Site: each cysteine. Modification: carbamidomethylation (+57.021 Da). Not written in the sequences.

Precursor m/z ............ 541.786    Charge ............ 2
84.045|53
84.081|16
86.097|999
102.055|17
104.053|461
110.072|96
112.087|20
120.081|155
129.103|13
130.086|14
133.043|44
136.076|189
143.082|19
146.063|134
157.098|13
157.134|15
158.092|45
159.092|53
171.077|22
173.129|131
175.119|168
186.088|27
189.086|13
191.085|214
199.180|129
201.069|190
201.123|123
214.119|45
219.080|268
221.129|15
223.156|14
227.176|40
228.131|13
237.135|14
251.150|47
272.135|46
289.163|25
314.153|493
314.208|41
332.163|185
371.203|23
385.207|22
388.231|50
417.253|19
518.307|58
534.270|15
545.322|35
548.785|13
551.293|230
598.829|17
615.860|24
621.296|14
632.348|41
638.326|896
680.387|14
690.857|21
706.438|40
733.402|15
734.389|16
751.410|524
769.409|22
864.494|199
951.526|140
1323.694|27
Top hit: MSLLSYVNR
Confidence: 99%
Formula: C47H79N13O14S
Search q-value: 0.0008
Precursor neutral mass: 1081.557 Da
Residues whose order the peaks leave open: none
Fragment matches: y1 at 175.119 | y2 at 289.163 | y3 at 388.231 | y4 at 551.293 | y5 at 638.326 | y6 at 751.410 | y7 at 864.494 | y8 at 951.526 | b2 at 219.080 | b3 at 332.163 | y1-NH3 at 158.092 | y2-NH3 at 272.135 | y3-NH3 at 371.203 | y4-NH3 at 534.270 | y5-NH3 at 621.296 | y6-H2O at 733.402 | y6-NH3 at 734.389 | b2-H2O at 201.069 | b3-H2O at 314.153 | a2 at 191.085 | internal-SL-CO at 173.129 | internal-LL-CO at 199.180 | internal-SL at 201.123 | internal-VN at 214.119 | internal-LL at 227.176 | internal-SLL at 314.208 | immonium L/I at 86.097 | immonium M at 104.053 | immonium R-NH3 at 112.087 | immonium Y at 136.076

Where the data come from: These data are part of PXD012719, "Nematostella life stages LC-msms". Taxon: Nematostella vectensis. The peptides result from digestion with trypsin. Analysis was carried out on Q Exactive. Fragments with a clear isotope pattern were recalculated as singly charged ions.